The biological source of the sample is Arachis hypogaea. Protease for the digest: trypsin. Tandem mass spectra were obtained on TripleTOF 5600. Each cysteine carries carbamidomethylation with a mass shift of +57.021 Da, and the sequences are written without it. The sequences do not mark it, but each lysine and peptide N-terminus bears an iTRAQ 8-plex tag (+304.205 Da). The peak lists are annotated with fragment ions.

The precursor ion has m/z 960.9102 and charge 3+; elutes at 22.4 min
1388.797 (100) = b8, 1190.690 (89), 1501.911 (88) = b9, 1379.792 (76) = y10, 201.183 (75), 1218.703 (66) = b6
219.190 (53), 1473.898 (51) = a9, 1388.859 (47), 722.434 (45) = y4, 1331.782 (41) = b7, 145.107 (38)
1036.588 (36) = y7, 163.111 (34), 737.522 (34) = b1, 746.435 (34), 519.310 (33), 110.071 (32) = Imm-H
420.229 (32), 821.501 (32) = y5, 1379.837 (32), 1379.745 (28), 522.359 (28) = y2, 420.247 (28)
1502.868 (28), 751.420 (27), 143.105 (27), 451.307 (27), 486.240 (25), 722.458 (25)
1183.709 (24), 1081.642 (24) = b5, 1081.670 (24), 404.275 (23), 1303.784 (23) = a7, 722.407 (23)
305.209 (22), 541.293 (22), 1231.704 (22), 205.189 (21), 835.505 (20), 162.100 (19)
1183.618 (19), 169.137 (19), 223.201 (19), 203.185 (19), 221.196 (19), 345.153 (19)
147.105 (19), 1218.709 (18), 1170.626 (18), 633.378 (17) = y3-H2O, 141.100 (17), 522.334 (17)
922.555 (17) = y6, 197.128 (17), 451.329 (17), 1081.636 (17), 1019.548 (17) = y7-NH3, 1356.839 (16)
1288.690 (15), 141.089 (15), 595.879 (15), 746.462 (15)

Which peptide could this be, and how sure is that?
KGGTEHLGLPVFNTVAEAK
Confidence: 99%
Other possibilities: none

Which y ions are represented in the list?
y2, y4, y5, y6, y7 and y10.

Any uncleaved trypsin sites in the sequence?
1 altogether: after K1.

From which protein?
Succinate--CoA ligase [ADP-forming] subunit alpha, mitochondrial (Ahy_B05g074385, A0A444YYS4), residues 74 to 92 (other genes whose proteins hold it: 1).